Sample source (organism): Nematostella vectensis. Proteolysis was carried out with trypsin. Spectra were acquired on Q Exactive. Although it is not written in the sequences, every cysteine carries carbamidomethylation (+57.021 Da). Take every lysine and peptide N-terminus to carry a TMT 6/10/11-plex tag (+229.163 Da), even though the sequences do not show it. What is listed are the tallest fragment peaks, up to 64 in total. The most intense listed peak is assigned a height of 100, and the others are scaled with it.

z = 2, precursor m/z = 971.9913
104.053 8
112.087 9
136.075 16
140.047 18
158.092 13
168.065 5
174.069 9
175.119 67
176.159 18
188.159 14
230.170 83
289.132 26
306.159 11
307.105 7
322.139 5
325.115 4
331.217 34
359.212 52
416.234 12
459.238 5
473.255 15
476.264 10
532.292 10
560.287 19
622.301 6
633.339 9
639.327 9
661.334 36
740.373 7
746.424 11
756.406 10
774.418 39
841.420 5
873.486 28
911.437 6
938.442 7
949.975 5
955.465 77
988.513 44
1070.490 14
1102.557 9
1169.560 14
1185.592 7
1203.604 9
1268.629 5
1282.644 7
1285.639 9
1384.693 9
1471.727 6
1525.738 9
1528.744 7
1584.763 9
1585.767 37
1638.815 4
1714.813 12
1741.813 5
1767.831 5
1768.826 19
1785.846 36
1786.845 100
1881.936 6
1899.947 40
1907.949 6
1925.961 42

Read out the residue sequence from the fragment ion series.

With m/z 971.9913 and charge 2+, the precursor has a neutral mass of 1941.968 Da.

y ladder (C-terminus first), start = water + proton (19.018):
y1 175.119: +156.101 = R
y2 306.159: +131.040 = M
y4 476.264: +170.105 = a gap that fits A + V, or G + L/I (order open)
y5 639.327: +163.063 = Y
y6 740.373: +101.046 = T
y7 841.420: +101.047 = T
y8 955.465: +114.045 = N
y9 1070.490: +115.025 = D
y10 1169.560: +99.070 = V
y11 1282.644: +113.084 = L/I
y? 1584.763: +302.119 = an unread stretch
Mass difference, last y ion to MH+: 358.21 = E with the terminal +229.16

b-ion series, N-terminus onward, starting at 1.007 (a proton):
b1 359.212: +358.205 = E with the terminal +229.16
b2 416.234: +57.022 = G
b3 473.255: +57.021 = G
b4 560.287: +87.032 = S
b5 661.334: +101.047 = T
b6 774.418: +113.084 = L/I
b7 873.486: +99.068 = V
b8 988.513: +115.027 = D
b9 1102.557: +114.044 = N
b10 1203.604: +101.047 = T

These steps get as far as EGGSTLVDNTTY[170.105 Da]MR, leaving the gaps open. I and L are not distinguished.

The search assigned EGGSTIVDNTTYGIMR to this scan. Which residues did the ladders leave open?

170.105 = GI (calculated 170.106)
The whole peptide comes to 1941.967 Da, against 1941.968 measured.

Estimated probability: 99%
Fragment assignments: Imm-M (104.053), Imm-R-NH3 (112.087), Imm-Y (136.075), y1-NH3+ (158.092), y1+ (175.119), whole tag (230.170), y2-NH3+ (289.132), y2+ (306.159), TYG internal (322.139), a1+ (331.217), b1+ (359.212), b2+ (416.234), y4-NH3+ (459.238), b3+ (473.255), y4+ (476.264), a4+ (532.292), b4+ (560.287), y5-NH3+ (622.301), a5+ (633.339), y5+ (639.327), b5+ (661.334), y6+ (740.373), a6+ (746.424), b6-H2O+ (756.406), b6+ (774.418), y7+ (841.420), b7+ (873.486), y8-NH3+ (938.442), y8+ (955.465), b8+ (988.513), y9+ (1070.490), b9+ (1102.557), y10+ (1169.560), b10-H2O+ (1185.592), b10+ (1203.604), y11+ (1282.644), y15+ (1584.763)